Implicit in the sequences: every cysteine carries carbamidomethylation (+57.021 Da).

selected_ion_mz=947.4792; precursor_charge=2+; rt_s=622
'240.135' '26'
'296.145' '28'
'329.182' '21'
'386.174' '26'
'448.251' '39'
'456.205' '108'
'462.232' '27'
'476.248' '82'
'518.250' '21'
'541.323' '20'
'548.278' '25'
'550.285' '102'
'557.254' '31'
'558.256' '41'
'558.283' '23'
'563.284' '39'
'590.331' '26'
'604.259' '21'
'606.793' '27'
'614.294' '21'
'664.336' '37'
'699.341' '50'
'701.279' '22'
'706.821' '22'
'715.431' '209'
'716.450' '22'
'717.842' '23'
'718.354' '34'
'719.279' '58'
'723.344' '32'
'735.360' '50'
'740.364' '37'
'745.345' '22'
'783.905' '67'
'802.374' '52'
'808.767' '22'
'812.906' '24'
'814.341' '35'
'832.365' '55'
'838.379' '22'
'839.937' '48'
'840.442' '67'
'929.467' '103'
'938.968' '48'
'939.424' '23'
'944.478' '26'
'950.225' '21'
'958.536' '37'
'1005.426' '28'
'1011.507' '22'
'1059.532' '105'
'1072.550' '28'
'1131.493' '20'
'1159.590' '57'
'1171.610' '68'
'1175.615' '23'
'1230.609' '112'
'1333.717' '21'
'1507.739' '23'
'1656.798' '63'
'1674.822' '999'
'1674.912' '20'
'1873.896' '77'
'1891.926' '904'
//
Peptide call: no reliable match
Neutral mass: 1892.944 Da

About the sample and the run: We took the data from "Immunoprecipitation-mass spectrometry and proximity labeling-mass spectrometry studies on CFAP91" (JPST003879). Taxonomy: Mus musculus. Recorded for this sample: method: nanoLC-MS/MS, timsTOF Pro. For digestion, trypsin was used.